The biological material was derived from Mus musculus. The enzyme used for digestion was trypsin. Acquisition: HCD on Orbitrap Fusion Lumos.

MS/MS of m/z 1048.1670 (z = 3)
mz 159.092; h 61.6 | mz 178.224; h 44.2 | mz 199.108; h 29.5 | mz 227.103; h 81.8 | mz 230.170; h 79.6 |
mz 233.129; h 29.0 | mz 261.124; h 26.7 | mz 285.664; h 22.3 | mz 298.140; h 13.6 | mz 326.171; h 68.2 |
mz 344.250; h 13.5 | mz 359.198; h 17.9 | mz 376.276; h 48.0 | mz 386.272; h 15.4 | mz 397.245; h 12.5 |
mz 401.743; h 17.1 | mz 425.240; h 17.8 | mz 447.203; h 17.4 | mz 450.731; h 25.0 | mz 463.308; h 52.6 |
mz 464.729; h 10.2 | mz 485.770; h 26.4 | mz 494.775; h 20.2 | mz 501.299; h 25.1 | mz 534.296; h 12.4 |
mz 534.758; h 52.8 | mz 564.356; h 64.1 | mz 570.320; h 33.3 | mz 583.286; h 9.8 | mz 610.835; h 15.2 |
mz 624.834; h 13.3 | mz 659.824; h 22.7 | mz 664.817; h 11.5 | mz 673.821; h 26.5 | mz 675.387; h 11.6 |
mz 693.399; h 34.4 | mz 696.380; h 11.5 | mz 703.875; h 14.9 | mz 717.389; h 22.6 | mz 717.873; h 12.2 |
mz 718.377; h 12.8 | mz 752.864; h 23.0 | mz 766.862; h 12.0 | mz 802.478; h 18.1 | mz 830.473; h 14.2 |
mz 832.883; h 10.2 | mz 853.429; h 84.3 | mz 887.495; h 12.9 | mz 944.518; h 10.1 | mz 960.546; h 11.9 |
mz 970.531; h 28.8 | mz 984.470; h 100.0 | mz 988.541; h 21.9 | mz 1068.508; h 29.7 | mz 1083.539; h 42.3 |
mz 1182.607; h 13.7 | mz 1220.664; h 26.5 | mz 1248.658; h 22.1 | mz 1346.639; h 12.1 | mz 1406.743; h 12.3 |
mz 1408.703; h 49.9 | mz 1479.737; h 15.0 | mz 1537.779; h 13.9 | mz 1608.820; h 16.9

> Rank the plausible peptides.
[TMT6plex]-RDS[Phospho]FIGTPYWMAPEVVMC[Carbamidomethyl]ETSK[TMT6plex]
Est. probability: 0.99

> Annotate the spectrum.
y1 = 376.276; y2 = 463.308; y3 = 564.356; y4 = 693.399; y5 = 853.429; y6 = 984.470; y7 = 1083.539; y8 = 1182.607; y10 = 1408.703; y11 = 1479.737; b1 = 386.272; b2 = 501.299; b5(2+) = 464.729; b9 = 1346.639; b9(2+) = 673.821; b10(2+) = 766.862; y4-18 = 675.387; b3-98 = 570.320; b3-98(2+) = 285.664; b4-98 = 717.389; b4-98(2+) = 359.198; b5-98 = 830.473; b6-98 = 887.495; b7-98 = 988.541; b7-18 = 1068.508; b7-98(2+) = 494.775; b7-18(2+) = 534.758; b8-18(2+) = 583.286; b9-98 = 1248.658; b9-98(2+) = 624.834; b9-18(2+) = 664.817; b10-98(2+) = 717.873; int(TP) = 199.108; int(PE) = 227.103; int(PY-28) = 233.129; int(PY) = 261.124; int(APE) = 298.140; int(PEV) = 326.171; int(PEVV) = 425.240; int(PYW) = 447.203; imm. W = 159.092; intact tag = 230.170; b10-98(2+)+i = 718.377

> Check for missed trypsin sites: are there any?
Uncut after R1; total 1.